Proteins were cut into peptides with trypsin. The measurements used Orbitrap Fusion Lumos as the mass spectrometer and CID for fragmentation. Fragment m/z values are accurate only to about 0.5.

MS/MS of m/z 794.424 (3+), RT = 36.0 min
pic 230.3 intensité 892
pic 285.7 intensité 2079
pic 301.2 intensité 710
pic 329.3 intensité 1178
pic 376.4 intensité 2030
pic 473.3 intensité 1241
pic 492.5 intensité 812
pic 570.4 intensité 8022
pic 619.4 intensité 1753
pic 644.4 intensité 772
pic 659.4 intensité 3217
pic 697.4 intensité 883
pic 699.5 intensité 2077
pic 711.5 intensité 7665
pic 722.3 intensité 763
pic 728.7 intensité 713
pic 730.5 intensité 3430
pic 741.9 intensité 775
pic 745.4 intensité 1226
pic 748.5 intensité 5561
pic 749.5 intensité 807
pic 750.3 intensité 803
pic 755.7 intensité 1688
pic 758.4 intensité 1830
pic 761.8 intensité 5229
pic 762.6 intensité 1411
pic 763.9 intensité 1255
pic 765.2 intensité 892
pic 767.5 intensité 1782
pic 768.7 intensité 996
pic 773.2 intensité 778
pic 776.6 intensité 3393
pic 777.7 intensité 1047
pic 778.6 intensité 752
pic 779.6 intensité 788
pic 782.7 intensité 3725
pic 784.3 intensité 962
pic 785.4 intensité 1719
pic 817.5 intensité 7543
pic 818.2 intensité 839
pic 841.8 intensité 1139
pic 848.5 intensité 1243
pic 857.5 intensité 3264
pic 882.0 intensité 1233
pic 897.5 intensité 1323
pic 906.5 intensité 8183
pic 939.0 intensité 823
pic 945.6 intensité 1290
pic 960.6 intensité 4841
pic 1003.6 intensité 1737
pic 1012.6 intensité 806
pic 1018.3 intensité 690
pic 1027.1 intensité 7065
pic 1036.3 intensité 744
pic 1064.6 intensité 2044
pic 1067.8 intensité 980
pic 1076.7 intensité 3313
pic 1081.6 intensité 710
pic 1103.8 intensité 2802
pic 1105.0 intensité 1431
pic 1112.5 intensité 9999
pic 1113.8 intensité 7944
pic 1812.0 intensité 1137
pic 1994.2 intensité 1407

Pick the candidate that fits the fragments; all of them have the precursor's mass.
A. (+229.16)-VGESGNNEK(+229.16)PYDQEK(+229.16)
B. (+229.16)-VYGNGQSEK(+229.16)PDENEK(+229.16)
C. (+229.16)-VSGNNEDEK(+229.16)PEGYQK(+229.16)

Choose B, (+229.16)-VYGNGQSEK(+229.16)PDENEK(+229.16). For the b and y ions, the match counts are 9 for A, 17 for B and 10 for C.

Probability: 99%
Explained peaks:
376.4: y1
619.4: y3
748.5: y4
960.6: y6
659.4: y7^2
767.5: y9^2
945.6: y13^2
1027.1: y14^2
329.3: b1
492.5: b2
848.5: b6
1064.6: b8
711.5: b9^2
817.5: b11^2
882.0: b12^2
939.0: b13^2
1003.6: b14^2
730.5: y4-18
758.4: y9-18^2
1018.3: y14-18^2
749.5: y4 isotope